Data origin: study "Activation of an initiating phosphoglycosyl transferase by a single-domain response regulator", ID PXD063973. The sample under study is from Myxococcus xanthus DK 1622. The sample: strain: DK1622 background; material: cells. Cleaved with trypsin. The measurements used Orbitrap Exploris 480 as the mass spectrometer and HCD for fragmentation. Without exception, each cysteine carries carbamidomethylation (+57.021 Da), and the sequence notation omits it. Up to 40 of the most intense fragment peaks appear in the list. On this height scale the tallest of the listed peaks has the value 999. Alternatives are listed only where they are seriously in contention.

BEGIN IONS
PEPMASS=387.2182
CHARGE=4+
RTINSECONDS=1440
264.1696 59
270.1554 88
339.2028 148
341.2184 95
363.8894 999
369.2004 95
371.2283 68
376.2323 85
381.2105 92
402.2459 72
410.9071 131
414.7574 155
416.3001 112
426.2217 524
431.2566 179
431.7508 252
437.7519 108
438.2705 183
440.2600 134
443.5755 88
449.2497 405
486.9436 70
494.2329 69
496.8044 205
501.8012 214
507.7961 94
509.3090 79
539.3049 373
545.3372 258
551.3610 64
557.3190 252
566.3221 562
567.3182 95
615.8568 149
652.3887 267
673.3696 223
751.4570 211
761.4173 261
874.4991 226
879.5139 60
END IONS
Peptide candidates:
1) SLDVEKLSEELRK | 99%
Monoisotopic mass: 1544.8410 Da
Precursor mass error: +1.7 ppm
Order not fixed by the main ion series: S8-E9, L11-K13
Assignments: 264.1696 y4-H2O(2+) | 371.2283 int EKL | 381.2105 y6(2+) | 410.9071 y10(3+) | 416.3001 y3 | 437.7519 y7(2+) | 449.2497 y11(3+) | 486.9436 y12(3+) | 501.8012 y8(2+) | 545.3372 y4 | 557.3190 y9-H2O(2+) | 566.3221 y9(2+) | 615.8568 y10(2+) | 673.3696 y11(2+) | 761.4173 y6 | 874.4991 y7
Further peaks fit a co-eluting peptide: APLQVLLGHGR [z=3] - 369.2004 y3 | 426.2217 y4 | 509.3090 b5 | 539.3049 y5 | 652.3887 y6 | 751.4570 y7 | 879.5139 y8